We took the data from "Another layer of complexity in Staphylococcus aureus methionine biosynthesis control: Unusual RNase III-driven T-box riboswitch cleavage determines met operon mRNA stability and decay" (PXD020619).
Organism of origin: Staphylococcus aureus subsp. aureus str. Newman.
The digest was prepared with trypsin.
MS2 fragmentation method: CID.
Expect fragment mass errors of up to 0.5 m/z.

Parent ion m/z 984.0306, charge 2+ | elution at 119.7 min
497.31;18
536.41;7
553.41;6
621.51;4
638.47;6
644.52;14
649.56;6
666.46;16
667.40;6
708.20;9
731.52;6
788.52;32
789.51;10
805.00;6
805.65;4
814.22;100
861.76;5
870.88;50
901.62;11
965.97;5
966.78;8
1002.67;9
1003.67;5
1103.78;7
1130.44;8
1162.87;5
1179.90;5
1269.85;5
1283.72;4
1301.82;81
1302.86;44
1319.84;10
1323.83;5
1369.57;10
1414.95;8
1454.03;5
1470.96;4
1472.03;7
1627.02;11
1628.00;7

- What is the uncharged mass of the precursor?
  1966.047 Da; that is (m/z − 1.00728) times 2.

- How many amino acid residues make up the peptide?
  The peptide is 18 residues long.

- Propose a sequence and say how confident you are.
  LNLPDLPTTTIGSFPQSR(+10.01)
How sure: 0.99

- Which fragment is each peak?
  {"497.31": "y(4)", "644.52": "y(5)", "731.52": "y(6)", "788.52": "y(7)", "901.62": "y(8)", "1002.67": "y(9)", "1103.78": "y(10)", "1301.82": "y(12)", "1414.95": "y(13)", "708.20": "y(13)(2+)", "1627.02": "y(15)", "814.22": "y(15)(2+)", "870.88": "y(16)(2+)", "553.41": "b(5)", "666.46": "b(6)", "1179.90": "b(11)", "1323.83": "b(13)", "1470.96": "b(14)", "1283.72": "y(12)-H2O", "861.76": "y(16)-H2O(2+)", "536.41": "b(5)-NH3", "649.56": "b(6)-NH3", "1162.87": "b(11)-NH3", "1454.03": "b(14)-NH3", "638.47": "a(6)", "667.40": "b(6) iso1", "789.51": "y(7) iso1", "1003.67": "y(9) iso1", "1302.86": "y(12) iso1", "1628.00": "y(15) iso1"}

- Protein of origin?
  5-methyltetrahydropteroyltriglutamate--homocysteine methyltransferase (metE, A6QE38), residues 410 to 427.